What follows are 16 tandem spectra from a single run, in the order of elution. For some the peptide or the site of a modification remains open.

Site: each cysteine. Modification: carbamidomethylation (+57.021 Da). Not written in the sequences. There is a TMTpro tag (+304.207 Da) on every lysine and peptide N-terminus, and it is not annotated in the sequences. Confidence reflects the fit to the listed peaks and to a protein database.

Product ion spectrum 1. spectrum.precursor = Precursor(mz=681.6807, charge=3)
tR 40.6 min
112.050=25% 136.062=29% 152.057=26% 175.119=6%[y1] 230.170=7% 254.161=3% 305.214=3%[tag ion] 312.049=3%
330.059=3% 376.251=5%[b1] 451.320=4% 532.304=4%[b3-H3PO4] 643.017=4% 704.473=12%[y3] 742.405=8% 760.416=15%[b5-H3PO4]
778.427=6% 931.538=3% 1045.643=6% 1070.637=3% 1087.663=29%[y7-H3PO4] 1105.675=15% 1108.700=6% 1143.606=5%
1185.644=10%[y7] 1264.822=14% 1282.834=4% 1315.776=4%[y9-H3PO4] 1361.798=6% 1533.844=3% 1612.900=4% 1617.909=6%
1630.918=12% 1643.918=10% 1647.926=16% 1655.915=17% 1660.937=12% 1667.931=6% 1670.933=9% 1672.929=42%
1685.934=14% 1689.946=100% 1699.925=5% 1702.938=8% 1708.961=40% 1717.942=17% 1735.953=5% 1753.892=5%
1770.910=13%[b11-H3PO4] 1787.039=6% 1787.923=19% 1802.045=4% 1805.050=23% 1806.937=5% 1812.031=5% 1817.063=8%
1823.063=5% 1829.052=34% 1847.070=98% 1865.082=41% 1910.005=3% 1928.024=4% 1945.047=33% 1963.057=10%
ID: AS(+79.97)SLDTRGS(+79.97)PKR (low) or ASS(+79.97)LDTRGS(+79.97)PKR (very low) or AS(+79.97)SLDT(+79.97)RGSPKR (very low) or ASS(+79.97)LDT(+79.97)RGSPKR (very low)
The fragments leave the site open.
Protein match: CACN subunit beta associated regulatory protein (Cbarp, F1MAS1)
Location: 313-324

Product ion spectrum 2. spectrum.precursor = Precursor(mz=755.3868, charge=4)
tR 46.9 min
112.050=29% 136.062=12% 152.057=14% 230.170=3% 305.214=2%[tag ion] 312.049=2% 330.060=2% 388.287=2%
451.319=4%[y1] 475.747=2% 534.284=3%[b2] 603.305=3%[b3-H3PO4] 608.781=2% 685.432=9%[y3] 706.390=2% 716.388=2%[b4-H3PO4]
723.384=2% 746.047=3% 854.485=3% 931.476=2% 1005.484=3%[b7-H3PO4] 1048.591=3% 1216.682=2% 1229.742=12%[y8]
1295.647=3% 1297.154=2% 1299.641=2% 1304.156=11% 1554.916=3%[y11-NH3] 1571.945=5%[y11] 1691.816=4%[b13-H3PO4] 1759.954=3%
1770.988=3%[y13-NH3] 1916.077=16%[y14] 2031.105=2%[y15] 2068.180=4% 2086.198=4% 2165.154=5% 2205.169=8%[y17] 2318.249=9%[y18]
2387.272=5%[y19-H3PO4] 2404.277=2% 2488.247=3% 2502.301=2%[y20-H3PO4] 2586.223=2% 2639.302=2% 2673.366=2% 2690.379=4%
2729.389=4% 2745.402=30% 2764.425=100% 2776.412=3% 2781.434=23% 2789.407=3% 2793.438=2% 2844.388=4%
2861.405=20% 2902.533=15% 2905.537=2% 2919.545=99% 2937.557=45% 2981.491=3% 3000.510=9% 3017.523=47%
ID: NDS(+79.97)LSSDQSESVRPPPPRPHK (moderate)

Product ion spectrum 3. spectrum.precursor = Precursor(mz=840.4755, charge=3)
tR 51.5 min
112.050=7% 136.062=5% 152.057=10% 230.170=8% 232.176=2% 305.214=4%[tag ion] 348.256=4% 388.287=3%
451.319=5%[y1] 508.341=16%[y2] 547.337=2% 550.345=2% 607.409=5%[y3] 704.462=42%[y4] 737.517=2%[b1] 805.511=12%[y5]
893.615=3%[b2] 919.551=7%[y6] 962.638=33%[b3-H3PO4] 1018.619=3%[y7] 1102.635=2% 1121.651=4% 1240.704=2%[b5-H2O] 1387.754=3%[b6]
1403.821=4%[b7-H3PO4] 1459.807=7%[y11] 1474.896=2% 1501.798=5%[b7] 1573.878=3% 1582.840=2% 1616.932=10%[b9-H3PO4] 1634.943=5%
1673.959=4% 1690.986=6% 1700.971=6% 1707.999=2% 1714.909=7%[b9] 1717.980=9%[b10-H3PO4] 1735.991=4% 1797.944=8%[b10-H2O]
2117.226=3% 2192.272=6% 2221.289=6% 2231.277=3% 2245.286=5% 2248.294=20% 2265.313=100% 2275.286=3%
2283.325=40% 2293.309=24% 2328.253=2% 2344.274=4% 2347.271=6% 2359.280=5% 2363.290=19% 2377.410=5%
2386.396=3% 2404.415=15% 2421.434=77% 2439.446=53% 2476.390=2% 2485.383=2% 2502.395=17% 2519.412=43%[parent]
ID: KRS(+79.97)PTENVNTPVGK (very high)
Mass error: -1.7 ppm
Bond coverage: 11 of 13
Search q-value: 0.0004
Protein match: MAP kinase-activating death domain protein (Madd, O08873)
Location: 1036-1049

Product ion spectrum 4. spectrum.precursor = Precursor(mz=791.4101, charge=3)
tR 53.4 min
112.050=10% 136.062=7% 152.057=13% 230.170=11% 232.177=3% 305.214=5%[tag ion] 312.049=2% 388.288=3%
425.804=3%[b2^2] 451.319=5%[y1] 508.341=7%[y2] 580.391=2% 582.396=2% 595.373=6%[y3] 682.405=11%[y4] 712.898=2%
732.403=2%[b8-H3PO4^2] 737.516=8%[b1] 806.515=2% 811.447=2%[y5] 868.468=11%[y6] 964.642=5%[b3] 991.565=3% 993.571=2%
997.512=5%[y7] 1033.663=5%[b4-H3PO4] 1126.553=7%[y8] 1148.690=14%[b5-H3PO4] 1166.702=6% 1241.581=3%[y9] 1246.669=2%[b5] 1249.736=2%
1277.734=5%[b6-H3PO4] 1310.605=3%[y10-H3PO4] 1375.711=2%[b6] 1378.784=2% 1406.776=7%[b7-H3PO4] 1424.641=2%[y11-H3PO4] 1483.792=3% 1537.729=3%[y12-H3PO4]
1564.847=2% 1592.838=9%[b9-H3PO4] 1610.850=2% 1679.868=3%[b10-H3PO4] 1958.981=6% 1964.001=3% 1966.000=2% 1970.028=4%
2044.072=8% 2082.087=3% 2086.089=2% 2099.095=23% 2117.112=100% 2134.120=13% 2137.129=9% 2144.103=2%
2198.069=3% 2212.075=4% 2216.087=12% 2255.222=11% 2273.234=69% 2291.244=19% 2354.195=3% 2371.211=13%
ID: KLNS(+79.97)DEEGESSGK (very high)
Mass error: -0.2 ppm
Bond coverage: 12 of 12
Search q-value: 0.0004
Protein match: RNA polymerase-associated protein LEO1 (Leo1, Q641X2)
Location: 639-651

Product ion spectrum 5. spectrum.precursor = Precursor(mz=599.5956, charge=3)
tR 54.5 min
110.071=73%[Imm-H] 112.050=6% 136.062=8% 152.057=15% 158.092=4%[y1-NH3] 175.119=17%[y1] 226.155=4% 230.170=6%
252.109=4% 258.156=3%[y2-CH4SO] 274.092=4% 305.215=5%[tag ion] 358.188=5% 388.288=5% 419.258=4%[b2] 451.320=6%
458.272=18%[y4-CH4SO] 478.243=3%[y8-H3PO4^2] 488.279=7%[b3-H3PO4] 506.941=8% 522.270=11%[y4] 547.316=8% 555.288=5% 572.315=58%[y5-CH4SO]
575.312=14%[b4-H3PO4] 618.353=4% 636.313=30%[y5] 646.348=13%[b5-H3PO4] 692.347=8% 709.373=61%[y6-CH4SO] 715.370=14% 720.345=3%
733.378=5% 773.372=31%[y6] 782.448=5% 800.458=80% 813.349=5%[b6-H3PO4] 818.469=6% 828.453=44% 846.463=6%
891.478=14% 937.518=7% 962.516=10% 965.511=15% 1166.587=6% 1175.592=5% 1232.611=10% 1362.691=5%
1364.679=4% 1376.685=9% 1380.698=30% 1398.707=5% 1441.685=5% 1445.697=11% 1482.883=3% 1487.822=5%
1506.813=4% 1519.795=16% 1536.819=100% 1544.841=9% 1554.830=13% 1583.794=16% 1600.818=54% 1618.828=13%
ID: GGS(+79.97)SAS(+79.97)LHNSLM(+15.99)R (moderate) or GGSS(+79.97)AS(+79.97)LHNSLM(+15.99)R (very low)
The fragments leave the site open.
Protein match: Sodium/potassium/calcium exchanger 2 (Slc24a2, O54701)
Location: 332-344

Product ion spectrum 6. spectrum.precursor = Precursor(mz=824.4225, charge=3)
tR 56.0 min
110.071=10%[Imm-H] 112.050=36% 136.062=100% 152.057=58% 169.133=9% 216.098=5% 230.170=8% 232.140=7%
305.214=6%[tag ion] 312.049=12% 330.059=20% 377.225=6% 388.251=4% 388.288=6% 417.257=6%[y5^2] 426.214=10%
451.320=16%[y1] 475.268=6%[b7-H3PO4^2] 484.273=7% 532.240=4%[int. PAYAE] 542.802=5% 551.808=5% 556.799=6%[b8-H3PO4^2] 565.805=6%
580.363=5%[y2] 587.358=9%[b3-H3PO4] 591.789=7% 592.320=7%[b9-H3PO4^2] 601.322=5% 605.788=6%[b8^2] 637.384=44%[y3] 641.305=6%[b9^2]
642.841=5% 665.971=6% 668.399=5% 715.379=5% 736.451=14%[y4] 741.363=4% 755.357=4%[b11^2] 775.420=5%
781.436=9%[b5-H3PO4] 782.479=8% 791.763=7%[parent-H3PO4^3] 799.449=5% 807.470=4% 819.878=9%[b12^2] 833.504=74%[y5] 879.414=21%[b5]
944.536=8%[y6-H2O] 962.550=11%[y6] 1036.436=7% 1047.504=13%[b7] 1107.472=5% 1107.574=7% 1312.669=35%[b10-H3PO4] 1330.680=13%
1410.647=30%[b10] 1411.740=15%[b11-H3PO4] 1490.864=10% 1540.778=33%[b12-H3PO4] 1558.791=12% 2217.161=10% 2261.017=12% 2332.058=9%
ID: RGS(+79.97)GHPAYAEVEPVGEK (very high)
Mass error: -1.9 ppm
Bond coverage: 11 of 16
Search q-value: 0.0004
Protein match: Plexin domain containing 2 (Plxdc2, A0ABK0LUU7)
Location: 517-533

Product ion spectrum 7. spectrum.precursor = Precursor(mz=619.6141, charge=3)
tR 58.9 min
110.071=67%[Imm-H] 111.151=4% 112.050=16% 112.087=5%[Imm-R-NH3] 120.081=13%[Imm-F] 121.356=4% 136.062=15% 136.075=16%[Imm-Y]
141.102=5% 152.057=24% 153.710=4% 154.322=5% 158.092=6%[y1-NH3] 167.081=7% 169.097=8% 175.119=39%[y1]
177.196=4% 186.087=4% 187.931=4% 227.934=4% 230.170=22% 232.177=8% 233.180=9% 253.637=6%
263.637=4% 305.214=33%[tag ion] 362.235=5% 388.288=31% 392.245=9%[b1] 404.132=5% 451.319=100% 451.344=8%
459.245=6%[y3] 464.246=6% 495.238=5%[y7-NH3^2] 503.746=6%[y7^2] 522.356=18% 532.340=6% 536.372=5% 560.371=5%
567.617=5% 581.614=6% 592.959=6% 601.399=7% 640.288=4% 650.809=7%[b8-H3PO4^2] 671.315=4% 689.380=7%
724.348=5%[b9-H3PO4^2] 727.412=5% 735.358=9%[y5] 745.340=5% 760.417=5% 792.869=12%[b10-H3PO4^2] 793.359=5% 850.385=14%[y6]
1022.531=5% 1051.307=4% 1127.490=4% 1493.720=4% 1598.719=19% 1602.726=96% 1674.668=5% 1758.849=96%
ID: SYS(+79.97)ERDFEFHR (moderate) or S(+79.97)YSERDFEFHR (very low)
The fragments leave the site open.
Protein match: Anion exchange protein 3 (Slc4a3, P23348)
Location: 65-75

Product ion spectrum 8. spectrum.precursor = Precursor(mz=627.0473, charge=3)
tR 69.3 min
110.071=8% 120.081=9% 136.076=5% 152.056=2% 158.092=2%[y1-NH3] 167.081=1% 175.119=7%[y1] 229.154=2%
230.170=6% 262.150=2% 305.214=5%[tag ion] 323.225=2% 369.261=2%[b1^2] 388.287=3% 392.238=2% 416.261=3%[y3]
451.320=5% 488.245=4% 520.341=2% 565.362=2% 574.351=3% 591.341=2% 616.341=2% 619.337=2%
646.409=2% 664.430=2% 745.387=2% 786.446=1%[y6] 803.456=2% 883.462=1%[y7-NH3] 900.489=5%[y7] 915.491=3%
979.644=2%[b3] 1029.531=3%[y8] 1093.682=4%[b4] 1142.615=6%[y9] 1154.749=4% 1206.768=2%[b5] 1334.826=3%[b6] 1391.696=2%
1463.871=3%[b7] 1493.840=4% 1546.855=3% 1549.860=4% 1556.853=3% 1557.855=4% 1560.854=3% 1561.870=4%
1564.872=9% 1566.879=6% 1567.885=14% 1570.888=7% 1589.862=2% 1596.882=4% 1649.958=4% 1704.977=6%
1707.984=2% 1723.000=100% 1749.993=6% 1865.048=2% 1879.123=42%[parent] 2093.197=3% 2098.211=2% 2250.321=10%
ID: KIENLQEQLR (high)
Mass error: +0.9 ppm
Bond coverage: 8 of 9
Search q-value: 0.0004

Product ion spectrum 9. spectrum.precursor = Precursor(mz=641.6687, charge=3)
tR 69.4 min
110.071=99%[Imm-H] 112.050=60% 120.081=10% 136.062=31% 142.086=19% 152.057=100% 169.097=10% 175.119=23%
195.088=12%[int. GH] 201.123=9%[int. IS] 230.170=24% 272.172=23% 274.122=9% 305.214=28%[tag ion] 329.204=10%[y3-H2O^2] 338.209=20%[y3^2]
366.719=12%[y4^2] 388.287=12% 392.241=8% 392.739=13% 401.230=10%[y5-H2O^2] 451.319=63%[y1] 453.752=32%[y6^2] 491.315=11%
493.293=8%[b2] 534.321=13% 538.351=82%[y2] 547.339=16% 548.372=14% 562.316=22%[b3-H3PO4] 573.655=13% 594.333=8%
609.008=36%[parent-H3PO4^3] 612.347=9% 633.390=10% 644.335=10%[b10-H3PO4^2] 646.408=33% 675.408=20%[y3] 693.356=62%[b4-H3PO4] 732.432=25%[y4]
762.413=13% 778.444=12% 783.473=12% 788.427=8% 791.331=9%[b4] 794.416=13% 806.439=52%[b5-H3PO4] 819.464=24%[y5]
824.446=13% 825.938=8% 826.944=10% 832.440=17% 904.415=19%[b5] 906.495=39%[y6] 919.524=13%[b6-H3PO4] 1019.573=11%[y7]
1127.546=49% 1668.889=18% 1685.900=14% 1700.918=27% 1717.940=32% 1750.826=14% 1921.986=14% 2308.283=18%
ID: STS(+79.97)MLISSGHSK (very high)
Mass error: +0.7 ppm
Bond coverage: 9 of 11
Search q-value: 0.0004
Protein match: DmX-like protein 1 (Dmxl1, A0A8I5ZU67)
Location: 572-583

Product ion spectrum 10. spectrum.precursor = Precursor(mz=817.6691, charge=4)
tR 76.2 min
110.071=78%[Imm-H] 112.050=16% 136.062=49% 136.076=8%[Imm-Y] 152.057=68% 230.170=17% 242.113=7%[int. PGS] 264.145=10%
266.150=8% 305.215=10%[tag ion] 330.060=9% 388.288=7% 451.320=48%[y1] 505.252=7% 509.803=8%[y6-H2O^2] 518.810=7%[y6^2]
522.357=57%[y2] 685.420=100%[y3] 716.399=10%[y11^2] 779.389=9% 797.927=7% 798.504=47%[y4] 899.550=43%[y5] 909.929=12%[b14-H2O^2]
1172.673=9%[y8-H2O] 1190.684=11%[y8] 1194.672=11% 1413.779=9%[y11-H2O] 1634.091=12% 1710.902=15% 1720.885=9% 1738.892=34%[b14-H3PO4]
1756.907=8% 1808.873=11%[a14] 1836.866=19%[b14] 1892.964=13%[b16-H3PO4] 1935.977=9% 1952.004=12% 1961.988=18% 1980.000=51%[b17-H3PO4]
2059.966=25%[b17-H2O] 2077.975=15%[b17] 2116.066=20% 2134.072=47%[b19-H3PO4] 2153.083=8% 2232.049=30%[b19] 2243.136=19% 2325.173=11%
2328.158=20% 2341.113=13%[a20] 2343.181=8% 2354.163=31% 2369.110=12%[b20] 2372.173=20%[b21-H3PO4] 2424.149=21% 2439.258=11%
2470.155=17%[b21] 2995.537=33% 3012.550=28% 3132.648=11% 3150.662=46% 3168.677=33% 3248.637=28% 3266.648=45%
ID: T(+79.97)SSESIYSRPGSSIPGSPGHTIYAK (low) or TS(+79.97)SESIYSRPGSSIPGSPGHTIYAK (very low) or TSS(+79.97)ESIYSRPGSSIPGSPGHTIYAK (very low)
The fragments leave the site open.
Protein match: Actin-binding LIM protein 1 (Ablim1, A0A8I5Y6A1)
Location: 422-446

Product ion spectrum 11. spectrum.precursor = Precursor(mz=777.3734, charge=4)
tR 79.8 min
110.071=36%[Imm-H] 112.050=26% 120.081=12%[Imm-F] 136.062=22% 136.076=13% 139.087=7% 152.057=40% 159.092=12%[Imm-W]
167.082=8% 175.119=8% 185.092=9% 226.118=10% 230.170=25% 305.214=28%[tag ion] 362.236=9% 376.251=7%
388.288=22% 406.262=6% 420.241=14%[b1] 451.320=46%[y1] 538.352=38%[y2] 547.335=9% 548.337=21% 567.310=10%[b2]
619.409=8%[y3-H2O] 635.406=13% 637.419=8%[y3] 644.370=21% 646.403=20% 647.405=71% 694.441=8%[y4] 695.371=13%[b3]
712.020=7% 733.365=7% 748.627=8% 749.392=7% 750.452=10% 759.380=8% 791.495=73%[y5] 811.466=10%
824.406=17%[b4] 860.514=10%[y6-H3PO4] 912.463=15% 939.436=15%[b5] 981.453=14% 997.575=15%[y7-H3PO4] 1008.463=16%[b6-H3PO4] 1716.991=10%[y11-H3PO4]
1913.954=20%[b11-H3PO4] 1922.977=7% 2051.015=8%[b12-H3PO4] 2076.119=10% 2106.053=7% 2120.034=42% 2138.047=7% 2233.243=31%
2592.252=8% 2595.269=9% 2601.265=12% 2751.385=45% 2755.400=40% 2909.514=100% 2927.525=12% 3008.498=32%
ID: DFQEDS(+79.97)WGETKHS(+79.97)PGVSK (high) or DFQEDSWGET(+79.97)KHS(+79.97)PGVSK (very low)
The fragments leave the site open.
Mass error: -0.7 ppm
Bond coverage: 10 of 17

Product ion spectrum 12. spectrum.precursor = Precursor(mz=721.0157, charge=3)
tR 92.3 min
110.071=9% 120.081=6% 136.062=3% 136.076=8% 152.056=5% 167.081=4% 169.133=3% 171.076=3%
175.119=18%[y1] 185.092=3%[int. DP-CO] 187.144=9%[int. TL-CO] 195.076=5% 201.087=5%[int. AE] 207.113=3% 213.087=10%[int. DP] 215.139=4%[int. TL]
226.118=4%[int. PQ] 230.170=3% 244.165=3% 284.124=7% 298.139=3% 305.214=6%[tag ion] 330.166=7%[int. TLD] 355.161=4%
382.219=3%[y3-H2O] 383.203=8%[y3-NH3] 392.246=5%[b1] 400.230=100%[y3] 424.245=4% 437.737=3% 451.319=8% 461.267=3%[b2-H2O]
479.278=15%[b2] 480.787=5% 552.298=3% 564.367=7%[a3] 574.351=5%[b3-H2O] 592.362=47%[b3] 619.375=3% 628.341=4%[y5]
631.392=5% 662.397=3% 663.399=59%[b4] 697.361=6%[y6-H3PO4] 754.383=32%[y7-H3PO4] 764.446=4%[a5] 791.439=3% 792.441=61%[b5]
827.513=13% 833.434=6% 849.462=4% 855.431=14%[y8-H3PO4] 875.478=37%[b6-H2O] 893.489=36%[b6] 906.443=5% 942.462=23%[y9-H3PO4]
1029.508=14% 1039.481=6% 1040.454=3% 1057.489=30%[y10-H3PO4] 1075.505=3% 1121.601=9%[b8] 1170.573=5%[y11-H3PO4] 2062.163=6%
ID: SSLAETLDSTGS(+79.97)LDPQR (very high)
Mass error: -0.9 ppm
Bond coverage: 10 of 16
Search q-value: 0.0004
Protein match: Solute carrier family 23 member 2 (Slc23a2, Q9WTW8)
Location: 69-85

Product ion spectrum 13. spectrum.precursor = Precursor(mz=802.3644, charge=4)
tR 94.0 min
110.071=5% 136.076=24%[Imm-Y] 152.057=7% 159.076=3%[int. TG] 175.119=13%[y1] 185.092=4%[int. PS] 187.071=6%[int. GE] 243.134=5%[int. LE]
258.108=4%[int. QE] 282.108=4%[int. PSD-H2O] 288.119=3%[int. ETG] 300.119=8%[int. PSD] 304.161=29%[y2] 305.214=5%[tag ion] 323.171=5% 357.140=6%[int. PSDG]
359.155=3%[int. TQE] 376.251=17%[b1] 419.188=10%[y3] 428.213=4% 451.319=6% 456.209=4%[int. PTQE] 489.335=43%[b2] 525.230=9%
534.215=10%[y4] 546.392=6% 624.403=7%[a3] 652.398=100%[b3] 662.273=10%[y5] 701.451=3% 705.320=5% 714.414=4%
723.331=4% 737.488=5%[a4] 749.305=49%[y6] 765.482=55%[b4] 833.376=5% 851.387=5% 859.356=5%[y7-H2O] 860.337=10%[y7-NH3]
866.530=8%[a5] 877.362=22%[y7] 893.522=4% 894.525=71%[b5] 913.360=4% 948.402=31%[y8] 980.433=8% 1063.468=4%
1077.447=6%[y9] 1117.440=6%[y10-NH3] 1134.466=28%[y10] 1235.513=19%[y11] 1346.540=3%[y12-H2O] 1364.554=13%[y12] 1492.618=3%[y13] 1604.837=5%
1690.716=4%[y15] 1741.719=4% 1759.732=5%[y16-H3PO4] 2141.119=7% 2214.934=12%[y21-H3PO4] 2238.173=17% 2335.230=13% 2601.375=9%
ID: ALYLEPSDGVS(+79.97)PTQETGEAQSQDDER (moderate) or ALYLEPS(+79.97)DGVSPTQETGEAQSQDDER (very low)
The fragments leave the site open.
Protein match: SET binding factor 1 (Sbf1, M0RAP5)
Location: 696-721

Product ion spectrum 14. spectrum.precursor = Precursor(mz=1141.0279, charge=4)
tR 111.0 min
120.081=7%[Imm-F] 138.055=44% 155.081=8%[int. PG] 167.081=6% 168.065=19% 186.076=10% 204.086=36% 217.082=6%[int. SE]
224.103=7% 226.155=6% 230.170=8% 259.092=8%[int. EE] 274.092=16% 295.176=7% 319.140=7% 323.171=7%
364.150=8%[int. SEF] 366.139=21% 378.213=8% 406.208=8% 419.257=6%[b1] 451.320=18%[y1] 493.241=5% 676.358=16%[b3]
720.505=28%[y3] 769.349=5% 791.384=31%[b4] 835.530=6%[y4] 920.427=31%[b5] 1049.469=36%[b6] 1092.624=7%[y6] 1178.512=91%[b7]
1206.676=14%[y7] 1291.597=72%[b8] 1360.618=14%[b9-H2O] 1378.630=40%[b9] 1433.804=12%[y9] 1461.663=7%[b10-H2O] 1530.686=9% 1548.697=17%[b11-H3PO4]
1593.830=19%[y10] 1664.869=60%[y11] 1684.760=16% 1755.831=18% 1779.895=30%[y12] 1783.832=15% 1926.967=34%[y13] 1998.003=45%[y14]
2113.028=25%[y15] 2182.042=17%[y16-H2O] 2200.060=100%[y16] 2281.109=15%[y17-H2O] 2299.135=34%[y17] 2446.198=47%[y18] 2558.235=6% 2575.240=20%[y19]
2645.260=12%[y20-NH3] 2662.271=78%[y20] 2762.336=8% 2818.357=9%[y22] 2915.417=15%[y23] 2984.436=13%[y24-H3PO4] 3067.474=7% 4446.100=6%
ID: NQEDEEEISTS(+79.97)PGVSEFVSDAFDACNLNQEDLRK (high)
Mass error: +1.1 ppm
Bond coverage: 27 of 33
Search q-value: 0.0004
Protein match: Synapse-associated protein 1 (Syap1, A6K2N4)
Location: 268-301

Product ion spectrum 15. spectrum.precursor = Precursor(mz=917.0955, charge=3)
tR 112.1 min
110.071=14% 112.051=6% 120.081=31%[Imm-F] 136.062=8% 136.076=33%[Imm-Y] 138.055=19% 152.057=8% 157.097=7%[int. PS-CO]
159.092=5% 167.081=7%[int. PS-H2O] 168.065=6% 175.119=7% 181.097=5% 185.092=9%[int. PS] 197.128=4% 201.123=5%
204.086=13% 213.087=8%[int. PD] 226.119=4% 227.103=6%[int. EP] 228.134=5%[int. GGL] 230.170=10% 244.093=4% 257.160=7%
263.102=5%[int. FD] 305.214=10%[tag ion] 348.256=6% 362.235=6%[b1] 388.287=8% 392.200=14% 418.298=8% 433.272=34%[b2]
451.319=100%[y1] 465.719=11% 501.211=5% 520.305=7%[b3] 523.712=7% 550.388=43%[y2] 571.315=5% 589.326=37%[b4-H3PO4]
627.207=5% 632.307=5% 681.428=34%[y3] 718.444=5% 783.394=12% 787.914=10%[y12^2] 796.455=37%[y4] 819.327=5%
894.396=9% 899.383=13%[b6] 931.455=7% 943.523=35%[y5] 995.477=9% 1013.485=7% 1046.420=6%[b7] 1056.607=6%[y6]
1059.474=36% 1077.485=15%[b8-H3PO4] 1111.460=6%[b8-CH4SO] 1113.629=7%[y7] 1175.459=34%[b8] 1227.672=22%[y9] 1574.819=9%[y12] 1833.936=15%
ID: GASS(+79.97)PDM(+15.99)EPSYGGGLFDMVK (very high)
Mass error: -1.0 ppm
Bond coverage: 14 of 19
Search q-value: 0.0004
Protein match: Auxilin (Dnajc6, A0A8I6AMT9)
Location: 63-82

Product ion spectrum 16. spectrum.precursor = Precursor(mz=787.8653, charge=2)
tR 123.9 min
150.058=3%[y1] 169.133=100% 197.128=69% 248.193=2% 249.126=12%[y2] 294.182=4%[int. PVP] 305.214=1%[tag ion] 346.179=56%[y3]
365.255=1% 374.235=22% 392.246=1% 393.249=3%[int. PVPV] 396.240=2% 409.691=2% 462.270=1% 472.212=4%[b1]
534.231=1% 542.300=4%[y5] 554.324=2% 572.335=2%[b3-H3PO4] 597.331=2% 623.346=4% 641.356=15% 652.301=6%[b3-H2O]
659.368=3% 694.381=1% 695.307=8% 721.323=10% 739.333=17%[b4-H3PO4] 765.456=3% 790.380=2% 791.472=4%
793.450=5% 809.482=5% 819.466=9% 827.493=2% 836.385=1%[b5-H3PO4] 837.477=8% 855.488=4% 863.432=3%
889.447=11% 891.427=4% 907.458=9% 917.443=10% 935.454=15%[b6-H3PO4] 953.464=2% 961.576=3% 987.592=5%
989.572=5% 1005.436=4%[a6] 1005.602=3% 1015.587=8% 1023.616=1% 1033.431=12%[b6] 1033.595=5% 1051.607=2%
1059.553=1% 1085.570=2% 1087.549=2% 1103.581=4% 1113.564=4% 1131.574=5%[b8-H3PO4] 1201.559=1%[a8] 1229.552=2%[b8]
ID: S(+79.97)PTS(+79.97)PVPVPVM (high)
Mass error: -1.8 ppm
Bond coverage: 5 of 10
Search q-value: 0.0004
Protein match: Protein kinase C gamma type (Prkcg, P63319)
Location: 687-697

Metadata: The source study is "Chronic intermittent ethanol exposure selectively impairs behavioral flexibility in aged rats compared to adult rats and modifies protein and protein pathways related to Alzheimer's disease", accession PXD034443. The biological source of the sample is Rattus norvegicus. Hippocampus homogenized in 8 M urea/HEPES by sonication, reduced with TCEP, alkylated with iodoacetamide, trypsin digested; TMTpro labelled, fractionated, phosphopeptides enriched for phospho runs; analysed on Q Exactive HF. Sample conditions: material: hippocampus; time: young adult (8 weeks old at start); extract: phosphopeptide enrichment; tmt mix: ethanol gavage and water gavage rats; fraction: 10. Protease: trypsin. Acquisition was done on Q Exactive HF.